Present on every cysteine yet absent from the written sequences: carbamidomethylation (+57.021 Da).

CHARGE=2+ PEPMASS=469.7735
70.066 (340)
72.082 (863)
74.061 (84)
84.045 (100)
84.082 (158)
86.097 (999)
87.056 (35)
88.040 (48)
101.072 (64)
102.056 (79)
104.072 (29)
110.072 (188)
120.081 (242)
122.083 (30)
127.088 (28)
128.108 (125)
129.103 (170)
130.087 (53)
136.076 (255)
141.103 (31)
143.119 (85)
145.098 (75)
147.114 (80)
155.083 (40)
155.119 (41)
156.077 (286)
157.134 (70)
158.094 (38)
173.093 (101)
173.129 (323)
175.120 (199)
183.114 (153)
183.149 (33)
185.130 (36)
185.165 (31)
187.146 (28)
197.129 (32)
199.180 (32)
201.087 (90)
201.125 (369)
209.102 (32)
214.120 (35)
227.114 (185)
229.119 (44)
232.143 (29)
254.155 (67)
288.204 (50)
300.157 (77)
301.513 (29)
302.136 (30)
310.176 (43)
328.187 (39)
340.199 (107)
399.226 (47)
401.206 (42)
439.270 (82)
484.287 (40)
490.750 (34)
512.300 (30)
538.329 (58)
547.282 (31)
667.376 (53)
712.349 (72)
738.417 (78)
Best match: VTAEVVLAH
Confidence: very strong
Modifications: none
Formula: C42H71N11O13
Calculated monoisotopic mass: 937.5233 Da
Precursor mass error: +9.8 ppm
Intensity explained: 65%
Bond coverage: 7 of 8
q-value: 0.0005
From protein: Dolichyl-diphosphooligosaccharide--protein glycosyltransferase subunit 1 (RPN1, P04843)
Position in protein: 49-57
Order not fixed by the main ion series: V1-T2
Peaks accounted for:
imm(V)	72.082
imm(T)	74.061
imm(E-18)	84.045
imm(L/I)	86.097
imm(E)	102.056
imm(H)	110.072
internal TA-28	145.098
internal TA-18	155.083
y1	156.077
internal LA-28	157.134
internal TA	173.093
a2	173.129
b2-18	183.114
internal LA	185.130
internal AE	201.087
b2	201.125
y2	227.114
internal EV	229.119
b3-18	254.155
internal AEV	300.157
internal TAE	302.136
internal EVV-18	310.176
internal EVV	328.187
y3	340.199
internal AEVV	399.226
b4	401.206
y4	439.270
y5	538.329
y6	667.376
y7	738.417

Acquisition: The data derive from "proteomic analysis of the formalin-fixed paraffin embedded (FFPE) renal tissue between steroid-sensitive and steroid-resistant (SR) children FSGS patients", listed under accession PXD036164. The sample under study is from Homo sapiens. Sample details: material: kidney biopsy, formalin-fixed paraffin-embedded; clinical group: focal segmental glomerulosclerosis (children). The digestion used trypsin. Instrument: Q Exactive HF, HCD.